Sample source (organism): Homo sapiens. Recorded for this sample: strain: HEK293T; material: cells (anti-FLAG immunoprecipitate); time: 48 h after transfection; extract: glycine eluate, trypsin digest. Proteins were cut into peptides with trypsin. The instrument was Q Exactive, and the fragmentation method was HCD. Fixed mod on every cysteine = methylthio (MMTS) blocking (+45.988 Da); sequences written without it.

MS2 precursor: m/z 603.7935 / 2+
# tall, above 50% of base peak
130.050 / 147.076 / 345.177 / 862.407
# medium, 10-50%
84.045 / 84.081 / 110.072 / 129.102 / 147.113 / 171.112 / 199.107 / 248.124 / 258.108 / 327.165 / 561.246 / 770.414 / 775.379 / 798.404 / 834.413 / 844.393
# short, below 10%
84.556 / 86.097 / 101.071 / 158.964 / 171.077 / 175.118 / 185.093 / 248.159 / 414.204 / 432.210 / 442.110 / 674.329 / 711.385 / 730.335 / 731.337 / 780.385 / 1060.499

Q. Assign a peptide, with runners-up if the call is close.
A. REQM[Oxidation]LTSPTQ (0.99)

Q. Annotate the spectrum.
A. 84.045 is imm E-H2O, 86.097 is imm L/I, 101.071 is imm Q, 130.050 is y1-NH3, 147.076 is y1, 171.112 is int. PT-CO, 185.093 is int. SP, 199.107 is int. PT, 248.124 is y2, 258.108 is int. EQ, 327.165 is y3-H2O, 345.177 is y3, 414.204 is b3, 432.210 is y4, 561.246 is b4, 674.329 is b5, 775.379 is b6, 834.413 is a7, 844.393 is b7-H2O, 862.407 is b7, 1060.499 is b9

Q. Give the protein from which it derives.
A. Acylglycerol kinase, mitochondrial (AGK, Q53H12), residues 413 to 422.

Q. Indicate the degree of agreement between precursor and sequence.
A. That is an error of +1.2 ppm, since the calculated m/z is 603.7928.

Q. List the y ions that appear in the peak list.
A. y1, y2, y3 and y4.

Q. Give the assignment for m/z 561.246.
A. m/z 561.246: b4, the first 4 residues (REQM), charge 1+.